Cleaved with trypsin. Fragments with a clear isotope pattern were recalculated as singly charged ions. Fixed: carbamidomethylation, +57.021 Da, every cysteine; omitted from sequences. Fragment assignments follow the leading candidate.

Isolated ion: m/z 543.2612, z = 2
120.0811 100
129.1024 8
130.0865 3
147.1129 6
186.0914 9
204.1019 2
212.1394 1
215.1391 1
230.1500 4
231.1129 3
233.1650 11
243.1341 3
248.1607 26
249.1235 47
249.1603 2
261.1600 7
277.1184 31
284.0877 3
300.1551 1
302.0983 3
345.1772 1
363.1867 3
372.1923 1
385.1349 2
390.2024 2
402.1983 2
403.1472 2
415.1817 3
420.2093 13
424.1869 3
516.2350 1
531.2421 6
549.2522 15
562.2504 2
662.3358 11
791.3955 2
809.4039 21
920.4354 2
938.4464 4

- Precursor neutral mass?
  The m/z less the proton mass (1.00728), all multiplied by 2, is 1084.508 Da.

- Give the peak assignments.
  y1 +K = 147.1129 | y2 +T = 248.1607 | y3 +D = 363.1867 | y4 +G = 420.2093 | y5 +E = 549.2522 | y6 +L = 662.3358 | y7 +F = 809.4039 | y8 +E = 938.4464 | b2 +FE = 277.1184 | b3 +F = 424.1869 | y1-H2O = 129.1024 | y1-NH3 = 130.0865 | y2-H2O = 230.1500 | y3-H2O = 345.1772 | y4-H2O = 402.1983 | y5-H2O = 531.2421 | y7-H2O = 791.3955 | y8-H2O = 920.4354 | a2 = 249.1235 | internal LE-CO = 215.1391 | internal FL-CO = 233.1650 | internal LE = 243.1341 | internal FL = 261.1600 | internal EGD-H2O = 284.0877 | internal LEG = 300.1551 | internal EGD = 302.0983 | internal EFL-H2O = 372.1923 | internal EFL = 390.2024 | internal EGDT = 403.1472 | internal LEGD = 415.1817 | imm(F) = 120.0811

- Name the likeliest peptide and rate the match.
  1. FEFLEGDTK | 99%

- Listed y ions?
  y1, y2, y3, y4, y5, y6, y7 and y8.

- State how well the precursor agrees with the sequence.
  Computed m/z 543.2611, giving +0.1 ppm error.

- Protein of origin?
  Eukaryotic translation initiation factor 4 gamma 3 isoform X1 (LOC118281452, A0A9R0DKE6, Spodoptera frugiperda), residues 1663 to 1671 (not unique: other genes encoding it, 1).